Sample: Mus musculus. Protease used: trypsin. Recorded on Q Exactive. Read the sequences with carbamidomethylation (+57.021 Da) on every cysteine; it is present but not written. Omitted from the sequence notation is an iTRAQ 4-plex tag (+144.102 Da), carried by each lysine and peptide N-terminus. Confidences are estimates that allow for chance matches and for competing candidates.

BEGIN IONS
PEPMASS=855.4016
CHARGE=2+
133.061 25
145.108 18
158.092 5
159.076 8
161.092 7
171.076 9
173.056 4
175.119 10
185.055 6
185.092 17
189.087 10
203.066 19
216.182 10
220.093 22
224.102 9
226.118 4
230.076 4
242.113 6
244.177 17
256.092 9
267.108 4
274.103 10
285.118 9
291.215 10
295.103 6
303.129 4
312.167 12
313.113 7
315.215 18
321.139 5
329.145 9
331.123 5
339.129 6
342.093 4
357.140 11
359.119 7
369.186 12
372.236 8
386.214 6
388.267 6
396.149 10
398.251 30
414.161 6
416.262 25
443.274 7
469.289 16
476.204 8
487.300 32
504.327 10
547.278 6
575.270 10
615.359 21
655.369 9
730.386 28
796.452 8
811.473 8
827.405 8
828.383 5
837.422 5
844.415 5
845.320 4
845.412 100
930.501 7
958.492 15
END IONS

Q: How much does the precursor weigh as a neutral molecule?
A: Evaluating 2 × (m/z − 1.00728) gives 1708.789 Da.

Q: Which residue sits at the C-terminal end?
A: Asparagine, symbol N.

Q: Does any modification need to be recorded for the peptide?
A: Negative.

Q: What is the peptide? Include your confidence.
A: VATAQDDITGDGTTSN [confident]

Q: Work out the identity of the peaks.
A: 133.061 [y1+ +N] | 220.093 [y2+ +S] | 321.139 [y3+ +T] | 244.177 [b1+ +V] | 315.215 [b2+ +A] | 416.262 [b3+ +T] | 487.300 [b4+ +A] | 615.359 [b5+ +Q] | 730.386 [b6+ +D] | 845.412 [b7+ +D] | 958.492 [b8+ +I] | 203.066 [y2-NH3+] | 303.129 [y3-H2O+] | 398.251 [b3-H2O+] | 469.289 [b4-H2O+] | 827.405 [b7-H2O+] | 828.383 [b7-NH3+] | 216.182 [a1+] | 388.267 [a3+] | 930.501 [a8+] | 159.076 [int(TG)] | 161.092 [int(TS-CO)] | 171.076 [int(TS-H2O)] | 173.056 [int(GD)] | 189.087 [int(TS)] | 230.076 [int(GDG)] | 256.092 [int(TGD-H2O)] | 274.103 [int(TGD)] | 331.123 [int(TGDG)] | 359.119 [int(QDD)] | 145.108 [intact tag]

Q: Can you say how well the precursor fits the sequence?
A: The m/z calculates to 855.4009, so the error is +0.8 ppm.